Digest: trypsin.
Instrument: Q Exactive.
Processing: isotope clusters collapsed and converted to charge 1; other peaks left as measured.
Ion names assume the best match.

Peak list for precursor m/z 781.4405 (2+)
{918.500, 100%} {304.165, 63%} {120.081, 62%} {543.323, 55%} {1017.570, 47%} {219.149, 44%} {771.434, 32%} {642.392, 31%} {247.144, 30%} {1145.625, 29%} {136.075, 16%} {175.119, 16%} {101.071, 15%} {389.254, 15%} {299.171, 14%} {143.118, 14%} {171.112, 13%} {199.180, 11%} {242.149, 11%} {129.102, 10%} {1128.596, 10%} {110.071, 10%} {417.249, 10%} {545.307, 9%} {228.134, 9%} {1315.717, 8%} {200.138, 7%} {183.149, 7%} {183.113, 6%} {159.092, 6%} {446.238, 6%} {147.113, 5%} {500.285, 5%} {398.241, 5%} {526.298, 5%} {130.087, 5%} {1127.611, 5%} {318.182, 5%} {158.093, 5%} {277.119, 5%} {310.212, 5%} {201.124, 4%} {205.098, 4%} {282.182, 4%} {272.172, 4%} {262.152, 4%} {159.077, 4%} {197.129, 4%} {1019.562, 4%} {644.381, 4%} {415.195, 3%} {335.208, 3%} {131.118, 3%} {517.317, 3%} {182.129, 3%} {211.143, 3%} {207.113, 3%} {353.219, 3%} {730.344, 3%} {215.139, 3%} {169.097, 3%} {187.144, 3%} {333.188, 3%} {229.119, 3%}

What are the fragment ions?
y1 +R: 175.119
y2 +S: 262.152
y3 +A: 333.188
y5 +PI: 543.323
y6 +V: 642.392
y7 +E: 771.434
y8 +F: 918.500
y9 +V: 1017.570
y10 +Q: 1145.625
b2 +VF: 247.144
b3 +G: 304.165
b4 +L: 417.249
b5 +Q: 545.307
b6 +V: 644.381
b9 +FEV: 1019.562
y1-NH3: 158.093
y5-NH3: 526.298
y9-H2O^2: 500.285
y10-H2O: 1127.611
y10-NH3: 1128.596
a2: 219.149
a4: 389.254
int(GL-CO): 143.118
int(AS): 159.077
int(GL): 171.112
int(PI-CO): 183.149
int(VP): 197.129
int(QV-CO): 200.138
int(EV-CO): 201.124
int(FG): 205.098
int(PI): 211.143
int(QV): 228.134
int(EV): 229.119
int(LQ): 242.149
int(FE): 277.119
int(PIA): 282.182
int(GLQ): 299.171
int(VPI): 310.212
int(FGL): 318.182
int(GLQV): 398.241
int(FGLQ): 446.238
imm(Q): 101.071
imm(F): 120.081

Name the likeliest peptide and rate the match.
VFGLQVFEVPIASR
Certainty: 99%

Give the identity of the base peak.
The ion observed at m/z 918.500 is y8. It represents the last 8 residues (FEVPIASR), charge 1+.

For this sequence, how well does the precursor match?
Theoretical m/z 781.4405; mass error 0.0 ppm.